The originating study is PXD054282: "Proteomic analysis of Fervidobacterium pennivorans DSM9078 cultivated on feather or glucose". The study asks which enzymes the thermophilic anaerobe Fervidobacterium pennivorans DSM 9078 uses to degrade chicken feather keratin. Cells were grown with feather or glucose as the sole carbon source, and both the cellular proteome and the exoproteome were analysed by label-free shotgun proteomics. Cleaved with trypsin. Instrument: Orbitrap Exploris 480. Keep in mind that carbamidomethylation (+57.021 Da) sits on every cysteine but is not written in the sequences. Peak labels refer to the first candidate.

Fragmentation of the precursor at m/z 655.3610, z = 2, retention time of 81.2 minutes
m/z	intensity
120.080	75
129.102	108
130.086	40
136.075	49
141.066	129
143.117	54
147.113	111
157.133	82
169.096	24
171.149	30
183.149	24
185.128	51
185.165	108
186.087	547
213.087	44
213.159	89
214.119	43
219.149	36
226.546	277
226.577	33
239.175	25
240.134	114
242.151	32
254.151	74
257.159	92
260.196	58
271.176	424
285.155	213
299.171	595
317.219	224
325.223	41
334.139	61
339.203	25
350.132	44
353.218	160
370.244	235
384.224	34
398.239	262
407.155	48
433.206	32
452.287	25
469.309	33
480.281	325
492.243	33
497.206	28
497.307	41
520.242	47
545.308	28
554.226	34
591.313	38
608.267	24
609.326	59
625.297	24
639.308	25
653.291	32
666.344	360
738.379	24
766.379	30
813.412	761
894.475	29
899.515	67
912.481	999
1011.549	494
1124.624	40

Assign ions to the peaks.
147.113 (y1), 260.196 (y2), 317.219 (y3), 480.281 (y4), 609.326 (y5), 666.344 (y6), 813.412 (y7), 912.481 (y8), 1011.549 (y9), 1124.624 (y10), 186.087 (b3), 299.171 (b4), 398.239 (b5), 497.307 (b6), 129.102 (y1-H2O), 130.086 (y1-NH3), 591.313 (y5-H2O), 894.475 (y8-H2O), 271.176 (a4), 370.244 (a5), 469.309 (a6), 157.133 (internal AL-CO), 185.128 (internal AL), 185.165 (internal LV-CO), 213.159 (internal LV), 242.151 (internal GAL), 334.139 (internal FGE), 350.132 (internal GEY), 407.155 (internal GEYG), 433.206 (internal VFGE), 120.080 (imm(F)), 136.075 (imm(Y))

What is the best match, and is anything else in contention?
GGALVVFGEYGLK (99%)

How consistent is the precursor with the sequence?
From the calculated m/z, 655.3612, an error of -0.3 ppm follows.